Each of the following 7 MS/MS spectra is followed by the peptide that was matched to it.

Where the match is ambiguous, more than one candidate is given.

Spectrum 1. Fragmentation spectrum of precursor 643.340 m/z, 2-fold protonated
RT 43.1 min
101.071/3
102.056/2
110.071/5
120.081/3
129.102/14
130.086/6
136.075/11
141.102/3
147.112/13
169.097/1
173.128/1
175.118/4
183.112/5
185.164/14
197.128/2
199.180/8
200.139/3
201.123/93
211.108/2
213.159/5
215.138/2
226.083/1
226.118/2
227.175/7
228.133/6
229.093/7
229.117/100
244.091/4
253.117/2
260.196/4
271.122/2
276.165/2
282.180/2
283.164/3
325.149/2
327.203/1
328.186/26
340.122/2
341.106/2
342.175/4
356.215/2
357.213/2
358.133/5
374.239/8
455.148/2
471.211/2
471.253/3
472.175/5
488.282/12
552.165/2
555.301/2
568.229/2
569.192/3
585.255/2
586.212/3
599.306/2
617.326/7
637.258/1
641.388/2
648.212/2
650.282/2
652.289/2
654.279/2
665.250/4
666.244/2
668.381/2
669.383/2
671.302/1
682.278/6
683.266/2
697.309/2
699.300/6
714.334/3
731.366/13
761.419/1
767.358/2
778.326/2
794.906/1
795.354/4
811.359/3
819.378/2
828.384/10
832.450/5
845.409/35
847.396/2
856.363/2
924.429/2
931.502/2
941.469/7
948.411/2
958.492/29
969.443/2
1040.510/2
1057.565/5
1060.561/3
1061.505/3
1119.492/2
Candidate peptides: {"DLVLNNENNIK": "99%"}
Molecular formula: C54H92N16O20; Source protein: tRNA (cytosine(34)-C(5))-methyltransferase (Nsun2, Q9W4M9); Precursor neutral mass: 1284.665 Da
Annotated peaks: immonium E 102.056; y1-H2O+ 129.102; y1-NH3+ 130.086; y1+ 147.112; internal LV-CO 185.164; internal LN-CO 200.139; a2+ 201.123; b2-H2O+ 211.108; internal LV 213.159; internal NE-H2O 226.083; internal LN 228.133; internal NN 229.093; b2+ 229.117; internal NE 244.091; y2+ 260.196; internal VLN 327.203; b3+ 328.186; internal NNE-H2O 340.122; internal LNN 342.175; y3-NH3+ 357.213; internal NNE 358.133; y3+ 374.239; y4-NH3+ 471.253; internal NNEN 472.175; y4+ 488.282; y5+ 617.326; y6-NH3+ 714.334; y6+ 731.366; y7-NH3+ 828.384; y7+ 845.409; y8-NH3+ 941.469; y8+ 958.492; y9+ 1057.565

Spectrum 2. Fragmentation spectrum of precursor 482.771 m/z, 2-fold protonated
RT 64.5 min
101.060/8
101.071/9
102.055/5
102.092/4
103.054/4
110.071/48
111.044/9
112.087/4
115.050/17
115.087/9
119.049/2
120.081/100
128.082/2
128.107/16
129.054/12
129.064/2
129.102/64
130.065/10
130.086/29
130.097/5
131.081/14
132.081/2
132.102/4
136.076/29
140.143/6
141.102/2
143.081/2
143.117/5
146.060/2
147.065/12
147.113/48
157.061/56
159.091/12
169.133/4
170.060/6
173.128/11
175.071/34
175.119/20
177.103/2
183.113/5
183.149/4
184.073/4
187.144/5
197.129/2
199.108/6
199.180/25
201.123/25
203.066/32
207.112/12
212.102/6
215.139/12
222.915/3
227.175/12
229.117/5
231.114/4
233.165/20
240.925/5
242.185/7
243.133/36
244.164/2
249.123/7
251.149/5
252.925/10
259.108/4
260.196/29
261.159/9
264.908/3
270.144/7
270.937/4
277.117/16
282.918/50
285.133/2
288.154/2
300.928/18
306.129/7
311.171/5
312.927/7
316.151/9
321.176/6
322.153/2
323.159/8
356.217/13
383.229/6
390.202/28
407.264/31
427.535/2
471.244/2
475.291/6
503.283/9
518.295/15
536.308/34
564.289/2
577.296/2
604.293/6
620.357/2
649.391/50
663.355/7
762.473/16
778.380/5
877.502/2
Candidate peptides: {"SDIIEFLK": "99%"}
Molecular formula: C45H73N9O14; Source protein: E3 ubiquitin-protein ligase UBR1 (Ubr1, Q9VX91); Precursor neutral mass: 963.527 Da
Annotated peaks: immonium E 102.055; immonium F 120.081; y1-H2O+ 129.102; y1-NH3+ 130.086; y1+ 147.113; a2+ 175.071; b2+ 203.066; y2-H2O+ 242.185; y2+ 260.196; a3+ 288.154; b3+ 316.151; internal IIE 356.217; internal IEF 390.202; y3+ 407.264; internal DIIE 471.244; internal IIEF 503.283; y4-H2O+ 518.295; y4+ 536.308; y5+ 649.391; y6+ 762.473; y7+ 877.502

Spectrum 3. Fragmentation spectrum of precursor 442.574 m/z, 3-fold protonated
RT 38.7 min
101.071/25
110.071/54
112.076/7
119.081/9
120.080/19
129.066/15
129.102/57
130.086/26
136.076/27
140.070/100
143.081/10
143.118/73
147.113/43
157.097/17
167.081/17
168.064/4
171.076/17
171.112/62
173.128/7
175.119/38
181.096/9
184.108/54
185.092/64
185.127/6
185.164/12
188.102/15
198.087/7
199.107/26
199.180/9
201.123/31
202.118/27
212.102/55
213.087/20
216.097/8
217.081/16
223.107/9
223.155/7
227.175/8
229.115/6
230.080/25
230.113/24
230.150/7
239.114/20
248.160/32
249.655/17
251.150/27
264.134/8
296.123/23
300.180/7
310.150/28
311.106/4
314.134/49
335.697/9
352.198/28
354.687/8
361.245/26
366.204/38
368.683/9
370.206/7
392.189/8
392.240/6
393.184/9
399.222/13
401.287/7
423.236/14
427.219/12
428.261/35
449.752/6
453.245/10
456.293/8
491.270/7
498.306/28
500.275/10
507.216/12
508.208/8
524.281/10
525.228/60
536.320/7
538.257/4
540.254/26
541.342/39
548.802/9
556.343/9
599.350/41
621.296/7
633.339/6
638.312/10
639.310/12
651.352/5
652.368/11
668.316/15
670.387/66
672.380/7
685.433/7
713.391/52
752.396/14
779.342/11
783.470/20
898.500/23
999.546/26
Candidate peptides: {"QTPTDIATHLTK": "99%"}
Molecular formula: C57H96N16O20; Precursor neutral mass: 1324.700 Da
Annotated peaks: a1+ 101.071; immonium H 110.071; y1-H2O+ 129.102; y1-NH3+ 130.086; y1+ 147.113; a2+ 202.118; b2-H2O+ 212.102; b2-NH3+ 213.087; b2+ 230.113; y2-H2O+ 230.150; y2+ 248.160; y4++ 249.655; internal PTD-H2O 296.123; y5++ 300.180; internal ATH 310.150; internal PTD 314.134; y6++ 335.697; internal THL 352.198; y3+ 361.245; y10+++ 366.204; y7++ 392.240; internal IATH 423.236; internal PTDI 427.219; y8++ 449.752; internal THLT 453.245; y9-H2O++ 491.270; y4+ 498.306; y9++ 500.275; b5-H2O+ 525.228; y10++ 548.802; y5+ 599.350; b6-H2O+ 638.312; y6+ 670.387; y7+ 783.470; y8+ 898.500; y9+ 999.546

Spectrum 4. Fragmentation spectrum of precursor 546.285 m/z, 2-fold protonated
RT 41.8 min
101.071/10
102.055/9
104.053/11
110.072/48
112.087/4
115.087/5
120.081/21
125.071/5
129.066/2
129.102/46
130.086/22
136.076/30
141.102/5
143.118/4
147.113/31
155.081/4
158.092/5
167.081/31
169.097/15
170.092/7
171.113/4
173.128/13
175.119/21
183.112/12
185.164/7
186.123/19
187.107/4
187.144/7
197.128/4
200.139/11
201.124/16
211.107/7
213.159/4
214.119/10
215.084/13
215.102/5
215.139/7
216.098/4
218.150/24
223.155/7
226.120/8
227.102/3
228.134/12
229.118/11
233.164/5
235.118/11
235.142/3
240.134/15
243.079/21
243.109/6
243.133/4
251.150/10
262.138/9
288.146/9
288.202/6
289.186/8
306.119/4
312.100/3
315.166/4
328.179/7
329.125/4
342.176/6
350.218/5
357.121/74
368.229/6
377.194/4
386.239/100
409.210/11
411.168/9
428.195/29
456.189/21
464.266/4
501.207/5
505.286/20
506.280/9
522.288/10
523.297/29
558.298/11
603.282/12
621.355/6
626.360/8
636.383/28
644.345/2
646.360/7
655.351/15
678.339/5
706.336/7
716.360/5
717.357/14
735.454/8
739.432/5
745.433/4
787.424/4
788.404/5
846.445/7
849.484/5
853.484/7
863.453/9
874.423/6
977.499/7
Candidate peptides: {"[-17.0265]-QMNVLHPAAK": "99%"}
Molecular formula: C48H78N14O13S; Source protein: T-complex protein 1 subunit delta (CCT4, Q9VK69); Precursor neutral mass: 1090.555 Da
Annotated peaks: immonium Q 101.071; immonium M 104.053; immonium H 110.072; y1-H2O+ 129.102; y1-NH3+ 130.086; internal PA-CO 141.102; y1+ 147.113; internal PA 169.097; internal VL-CO 185.164; internal NV-CO 186.123; y2-H2O+ 200.139; y2-NH3+ 201.124; internal VL 213.159; internal NV 214.119; a2+ 215.084; y2+ 218.150; internal LH-CO 223.155; internal HP 235.118; internal PAA 240.134; b2+ 243.079; internal LH 251.150; y3+ 289.186; a3+ 329.125; internal VLH 350.218; b3+ 357.121; y7++ 368.229; internal HPAA 377.194; y4+ 386.239; a4+ 428.195; b4+ 456.189; y5+ 523.297; y6+ 636.383; a6+ 678.339; b6+ 706.336; y7+ 735.454; y8+ 849.484; b8+ 874.423

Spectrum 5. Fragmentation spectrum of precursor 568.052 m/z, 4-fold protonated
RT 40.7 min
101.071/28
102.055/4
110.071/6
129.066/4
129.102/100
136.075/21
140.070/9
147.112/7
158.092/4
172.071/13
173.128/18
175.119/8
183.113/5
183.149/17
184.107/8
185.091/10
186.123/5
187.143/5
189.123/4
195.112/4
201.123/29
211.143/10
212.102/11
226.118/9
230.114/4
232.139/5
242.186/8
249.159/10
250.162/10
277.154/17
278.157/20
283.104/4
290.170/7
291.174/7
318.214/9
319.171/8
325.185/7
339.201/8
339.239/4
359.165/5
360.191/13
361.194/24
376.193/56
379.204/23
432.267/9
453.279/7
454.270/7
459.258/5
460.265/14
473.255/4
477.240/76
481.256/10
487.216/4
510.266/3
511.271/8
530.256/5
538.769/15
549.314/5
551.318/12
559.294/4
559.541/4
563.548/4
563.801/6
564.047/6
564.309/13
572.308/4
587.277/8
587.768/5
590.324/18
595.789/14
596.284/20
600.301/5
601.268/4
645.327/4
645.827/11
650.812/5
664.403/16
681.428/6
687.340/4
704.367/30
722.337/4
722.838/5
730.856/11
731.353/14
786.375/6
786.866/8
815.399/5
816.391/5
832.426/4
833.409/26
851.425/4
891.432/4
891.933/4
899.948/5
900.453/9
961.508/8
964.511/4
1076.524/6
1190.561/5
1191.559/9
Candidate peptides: {"QTLKPLQGNVNDKENLTGSGR": "99%"}
Molecular formula: C94H161N31O34; Source protein: Geminin (geminin, Q7JX41); Precursor neutral mass: 2268.179 Da
Annotated peaks: a1+ 101.071; immonium E 102.055; y1-NH3+ 158.092; internal GN 172.071; y1+ 175.119; internal PL-CO 183.149; internal PL 211.143; b2-H2O+ 212.102; b2+ 230.114; y2+ 232.139; internal LK 242.186; y3+ 319.171; b3-H2O+ 325.185; internal PLQ 339.201; internal LKP 339.239; y4-NH3+ 359.165; y4+ 376.193; b4-H2O+ 453.279; b4-NH3+ 454.270; y5+ 477.240; y9++ 481.256; internal NDKE 487.216; internal PLQGN 510.266; y15+++ 530.256; y10++ 538.769; b5-NH3+ 551.318; parent-H2O++++ 563.548; parent-NH3++++ 563.801; parent-NH3++++ iso1 564.047; y6-H2O+ 572.308; y11-NH3++ 587.277; y6+ 590.324; y11++ 595.789; y17+++ 600.301; y12++ 645.327; b6-NH3+ 664.403; b6+ 681.428; y7-NH3+ 687.340; y7+ 704.367; y14-NH3++ 722.337; y14-NH3++ iso1 722.838; y14++ 730.856; y14++ iso1 731.353; y15-NH3++ 786.375; y8-H2O+ 815.399; y8-NH3+ 816.391; y8+ 833.409; y16++ 851.425; y17-NH3++ 891.432; y17-NH3++ iso1 891.933; y17++ 899.948; y17++ iso1 900.453; y9+ 961.508; y10+ 1076.524; y11+ 1190.561

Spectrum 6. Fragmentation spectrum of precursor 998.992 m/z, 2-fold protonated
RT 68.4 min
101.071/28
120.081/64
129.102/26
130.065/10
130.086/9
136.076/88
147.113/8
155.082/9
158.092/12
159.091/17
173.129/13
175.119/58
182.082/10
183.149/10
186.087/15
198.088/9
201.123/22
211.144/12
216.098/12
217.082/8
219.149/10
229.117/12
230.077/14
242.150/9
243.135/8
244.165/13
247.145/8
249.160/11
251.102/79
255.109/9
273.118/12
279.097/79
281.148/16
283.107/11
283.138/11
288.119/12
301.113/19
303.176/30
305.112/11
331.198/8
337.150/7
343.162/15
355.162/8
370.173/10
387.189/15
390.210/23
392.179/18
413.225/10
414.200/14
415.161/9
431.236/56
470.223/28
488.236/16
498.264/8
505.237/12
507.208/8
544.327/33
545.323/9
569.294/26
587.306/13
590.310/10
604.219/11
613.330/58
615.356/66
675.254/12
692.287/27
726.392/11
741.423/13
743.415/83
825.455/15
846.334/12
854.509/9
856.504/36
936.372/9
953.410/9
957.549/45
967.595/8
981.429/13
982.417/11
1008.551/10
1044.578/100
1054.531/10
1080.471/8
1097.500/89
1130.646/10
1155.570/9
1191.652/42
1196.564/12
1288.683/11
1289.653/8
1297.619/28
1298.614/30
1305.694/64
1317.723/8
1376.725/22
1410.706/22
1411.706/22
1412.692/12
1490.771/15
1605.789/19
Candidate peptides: {"DYIDNANFSTIQALQQR": "99%"}
Molecular formula: C86H133N25O30; Source protein: Eukaryotic translation initiation factor 3 subunit E (eIF3e, O77410); Precursor neutral mass: 1995.969 Da
Annotated peaks: immonium Q 101.071; immonium F 120.081; immonium Y 136.076; y1-NH3+ 158.092; y1+ 175.119; internal NA 186.087; internal ID-CO 201.123; internal ID 229.117; internal DN 230.077; internal IQ 242.150; a2+ 251.102; b2+ 279.097; internal DNA 301.113; y2+ 303.176; internal IDN 343.162; b3+ 392.179; y3-H2O+ 413.225; internal IDNA 414.200; y3+ 431.236; b4+ 507.208; b5-NH3+ 604.219; y5+ 615.356; b6-NH3+ 675.254; b6+ 692.287; y6-NH3+ 726.392; y6+ 743.415; y7+ 856.504; b8-NH3+ 936.372; y8+ 957.549; y9+ 1044.578; y10+ 1191.652; y11+ 1305.694; y12+ 1376.725; y13+ 1490.771; y14+ 1605.789

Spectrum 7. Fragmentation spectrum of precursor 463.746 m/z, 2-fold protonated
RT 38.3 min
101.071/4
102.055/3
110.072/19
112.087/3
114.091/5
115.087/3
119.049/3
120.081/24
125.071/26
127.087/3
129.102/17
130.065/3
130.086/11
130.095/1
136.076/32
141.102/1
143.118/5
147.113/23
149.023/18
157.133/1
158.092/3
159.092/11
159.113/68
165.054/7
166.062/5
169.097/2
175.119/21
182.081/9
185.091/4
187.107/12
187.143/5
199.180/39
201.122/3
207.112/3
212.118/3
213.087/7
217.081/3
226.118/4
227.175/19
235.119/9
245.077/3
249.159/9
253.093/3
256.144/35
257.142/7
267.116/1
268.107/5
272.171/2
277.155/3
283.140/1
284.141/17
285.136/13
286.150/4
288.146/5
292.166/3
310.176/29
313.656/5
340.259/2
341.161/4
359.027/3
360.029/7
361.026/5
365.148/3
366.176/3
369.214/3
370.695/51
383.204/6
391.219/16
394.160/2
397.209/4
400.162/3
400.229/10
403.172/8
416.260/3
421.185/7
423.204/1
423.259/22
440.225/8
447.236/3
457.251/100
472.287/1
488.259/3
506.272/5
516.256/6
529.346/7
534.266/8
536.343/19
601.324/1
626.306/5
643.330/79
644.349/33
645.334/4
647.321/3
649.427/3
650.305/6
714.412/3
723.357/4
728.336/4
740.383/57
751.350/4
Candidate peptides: {"SVPWGPQR": "99%"}
Molecular formula: C42H63N13O11; Source protein: tRNA (cytosine(34)-C(5))-methyltransferase (Nsun2, Q9W4M9); Precursor neutral mass: 925.477 Da
Annotated peaks: immonium Q 101.071; immonium R-NH3 112.087; y1-NH3+ 158.092; immonium W 159.092; a2+ 159.113; b2-H2O+ 169.097; y1+ 175.119; b2+ 187.107; internal GPQ 283.140; y2-NH3+ 286.150; y5-NH3++ 313.656; internal PWG 341.161; y6++ 370.695; y3-NH3+ 383.204; y3+ 400.229; y4-NH3+ 440.225; y4+ 457.251; y5-NH3+ 626.306; y5+ 643.330; y6-NH3+ 723.357; y6+ 740.383

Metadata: The sample material stems from Drosophila melanogaster. Proteolytic enzyme: trypsin. Instrument: Q Exactive, HCD.